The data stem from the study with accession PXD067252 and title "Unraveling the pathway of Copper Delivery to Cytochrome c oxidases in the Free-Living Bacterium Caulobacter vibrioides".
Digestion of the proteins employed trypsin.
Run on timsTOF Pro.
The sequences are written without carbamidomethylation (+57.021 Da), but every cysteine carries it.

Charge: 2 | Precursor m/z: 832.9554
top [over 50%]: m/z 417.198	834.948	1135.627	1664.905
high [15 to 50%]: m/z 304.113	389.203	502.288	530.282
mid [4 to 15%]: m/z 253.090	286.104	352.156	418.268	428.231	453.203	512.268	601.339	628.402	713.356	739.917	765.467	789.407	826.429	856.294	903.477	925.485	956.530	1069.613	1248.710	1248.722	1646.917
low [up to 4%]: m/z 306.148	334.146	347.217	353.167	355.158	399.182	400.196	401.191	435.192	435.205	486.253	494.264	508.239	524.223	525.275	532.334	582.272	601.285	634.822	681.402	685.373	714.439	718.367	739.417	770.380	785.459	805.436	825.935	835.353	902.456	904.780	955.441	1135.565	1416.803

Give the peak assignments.
286.104 is b3-H2O | 304.113 is b3 | 389.203 is a4 | 399.182 is b4-H2O | 417.198 is b4 | 418.268 is y4 | 502.288 is a5 | 512.268 is b5-H2O | 530.282 is b5 | 628.402 is y6 | 681.402 is y12++ | 718.367 is int. PLCHPL | 765.467 is y7 | 925.485 is y8 | 1135.627 is y10 | 1248.710 is y11 | 1664.905 is prec

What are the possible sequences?
TSDLIPLCHPLALSK [0.99]

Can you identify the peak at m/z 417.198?
m/z 417.198 represents b4, namely the first 4 residues (TSDL), charge 1+.

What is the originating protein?
Cyclic pyranopterin monophosphate synthase (moaC, B8GWX1), residues 69 to 83.

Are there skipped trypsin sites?
No missed cleavages.

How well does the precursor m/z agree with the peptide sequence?
The theoretical value, m/z 832.9556, yields a relative error of -0.3 ppm.